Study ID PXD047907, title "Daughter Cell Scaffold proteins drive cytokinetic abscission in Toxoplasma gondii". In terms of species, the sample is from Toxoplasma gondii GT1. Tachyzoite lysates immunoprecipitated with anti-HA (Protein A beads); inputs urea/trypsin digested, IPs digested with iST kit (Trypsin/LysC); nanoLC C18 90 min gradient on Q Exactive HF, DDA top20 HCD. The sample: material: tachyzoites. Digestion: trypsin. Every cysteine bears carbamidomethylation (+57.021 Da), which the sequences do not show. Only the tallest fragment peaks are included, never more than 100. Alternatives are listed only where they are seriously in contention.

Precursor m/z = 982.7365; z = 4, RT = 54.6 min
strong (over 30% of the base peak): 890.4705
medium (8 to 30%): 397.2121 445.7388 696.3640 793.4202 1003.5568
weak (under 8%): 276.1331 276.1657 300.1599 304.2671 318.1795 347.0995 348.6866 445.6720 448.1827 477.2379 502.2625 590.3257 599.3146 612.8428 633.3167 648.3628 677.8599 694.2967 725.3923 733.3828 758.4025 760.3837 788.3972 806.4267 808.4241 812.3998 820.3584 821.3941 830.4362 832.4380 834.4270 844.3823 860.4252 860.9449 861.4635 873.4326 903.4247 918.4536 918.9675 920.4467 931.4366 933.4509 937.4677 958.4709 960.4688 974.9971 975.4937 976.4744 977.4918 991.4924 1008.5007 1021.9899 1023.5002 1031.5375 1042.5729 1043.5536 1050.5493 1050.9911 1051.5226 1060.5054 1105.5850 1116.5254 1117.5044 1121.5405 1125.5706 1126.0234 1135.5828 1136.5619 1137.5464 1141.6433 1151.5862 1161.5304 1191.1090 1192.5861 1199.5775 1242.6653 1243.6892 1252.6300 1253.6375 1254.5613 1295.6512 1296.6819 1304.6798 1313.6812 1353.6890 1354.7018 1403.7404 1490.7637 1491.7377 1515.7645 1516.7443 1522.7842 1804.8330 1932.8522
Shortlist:
1. GFLYIHTPIVTASDCEGAGEMFQVSTLLPPPPPETR	probable, 90%
Theoretical neutral mass: 3926.9223 Da
Precursor error: -1.4 ppm
Matched intensity: 62%
Cleavages seen: 15 of 35
From protein: asparagine--tRNA ligase (TGGT1_270510, S7WKJ0)
Matched peaks: y_8 890.4705, y_8++ 445.7388, y_7 793.4202, y_6 696.3640, y_7++ 397.2121, y_9 1003.5568, b_10 1141.6433, y_6++ 348.6866, b_7 832.4380, b_9 1042.5729, y_5 599.3146, y_2 276.1657, internal FQ 276.1331, b_14 1515.7645, y_5++ 300.1599, b_14++ 758.4025, b_17++ 931.4366, b_3 318.1795, b_23-NH3++ 1254.5613, b_11 1242.6653, b_20-H2O++ 1050.9911, y_8-NH3 873.4326, b_16 1804.8330, b_11-H2O++ 612.8428, y_4 502.2625, internal CEG 347.0995, b_12-H2O++ 648.3628